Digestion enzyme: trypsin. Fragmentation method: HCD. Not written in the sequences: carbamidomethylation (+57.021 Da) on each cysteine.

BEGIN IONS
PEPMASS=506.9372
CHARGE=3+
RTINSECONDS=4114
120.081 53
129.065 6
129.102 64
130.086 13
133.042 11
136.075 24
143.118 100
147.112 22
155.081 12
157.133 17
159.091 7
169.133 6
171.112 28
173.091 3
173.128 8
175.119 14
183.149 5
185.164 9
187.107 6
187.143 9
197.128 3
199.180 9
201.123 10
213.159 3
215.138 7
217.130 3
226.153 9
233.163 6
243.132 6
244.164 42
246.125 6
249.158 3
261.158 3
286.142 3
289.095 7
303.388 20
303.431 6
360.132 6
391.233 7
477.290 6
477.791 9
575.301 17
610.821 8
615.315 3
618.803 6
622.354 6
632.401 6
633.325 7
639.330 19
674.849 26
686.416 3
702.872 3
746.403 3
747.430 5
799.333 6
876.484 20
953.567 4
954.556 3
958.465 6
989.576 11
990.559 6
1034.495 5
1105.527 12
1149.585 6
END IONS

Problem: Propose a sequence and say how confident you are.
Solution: GIAGACIEDKLFPK (confidence 99%)

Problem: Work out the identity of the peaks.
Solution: [(120.081, "immonium F"), (129.065, "internal-AG"), (129.102, "y1-H2O"), (130.086, "y1-NH3"), (133.042, "immonium C(cam)"), (143.118, "a2"), (147.112, "y1"), (171.112, "b2"), (215.138, "internal-IE-CO"), (226.153, "y2-H2O"), (233.163, "internal-LF-CO"), (243.132, "internal-IE"), (244.164, "y2"), (261.158, "internal-LF"), (289.095, "internal-GAC"), (360.132, "internal-AGAC"), (391.233, "y3"), (575.301, "y9^2+"), (610.821, "y10^2+"), (639.330, "y11^2+"), (674.849, "y12^2+"), (747.430, "y6"), (876.484, "y7"), (989.576, "y8"), (1149.585, "y9")]

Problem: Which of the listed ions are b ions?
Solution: b2.

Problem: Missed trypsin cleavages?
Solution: After K10; 1 in total.